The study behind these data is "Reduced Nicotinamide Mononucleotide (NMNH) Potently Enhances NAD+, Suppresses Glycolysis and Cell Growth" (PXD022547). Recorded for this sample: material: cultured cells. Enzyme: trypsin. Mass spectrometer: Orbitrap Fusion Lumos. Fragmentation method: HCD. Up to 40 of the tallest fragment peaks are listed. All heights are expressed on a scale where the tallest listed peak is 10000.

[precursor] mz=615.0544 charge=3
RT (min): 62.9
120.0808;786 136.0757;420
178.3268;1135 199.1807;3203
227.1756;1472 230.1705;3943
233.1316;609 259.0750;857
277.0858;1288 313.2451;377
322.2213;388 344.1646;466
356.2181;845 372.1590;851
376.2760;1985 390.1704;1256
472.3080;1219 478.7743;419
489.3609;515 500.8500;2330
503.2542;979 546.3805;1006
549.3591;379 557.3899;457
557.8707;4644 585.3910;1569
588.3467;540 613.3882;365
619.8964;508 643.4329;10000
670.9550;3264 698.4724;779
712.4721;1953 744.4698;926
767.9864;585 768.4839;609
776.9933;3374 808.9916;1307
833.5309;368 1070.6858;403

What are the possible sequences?
LLEM[Oxidation]ILNK[TMT6plex]PGLK[TMT6plex] - 0.99

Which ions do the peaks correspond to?
a(2) at 199.18, b(2) at 227.18, cleaved tag at 230.17, int. EM[Oxidation]-H2O at 259.08, int. EM[Oxidation] at 277.09, y(4)++ at 322.22, b(3) at 356.22, int. LEM[Oxidation]-H2O at 372.16, y(1) at 376.28, int. LEM[Oxidation] at 390.17, int. NK[TMT6plex] at 472.31, y(2) at 489.36, y(5)++ at 500.85, b(4) at 503.25, y(3) at 546.38, y(6)-NH3++ at 549.36, y(6)++ at 557.87, int. LNK[TMT6plex] at 585.39, y(4) at 643.43, y(8)++ at 670.96, int. ILNK[TMT6plex] at 698.47, y(9)-CH4SO++ at 712.47, y(9)++ at 744.47, y(10)-CH4SO++ at 776.99, y(10)++ at 808.99

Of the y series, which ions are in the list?
y1, y2, y3, y4, y5, y6, y8, y9 and y10.

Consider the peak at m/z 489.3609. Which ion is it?
m/z 489.3609 is y(2): the last 2 residues (LK), charge 1+.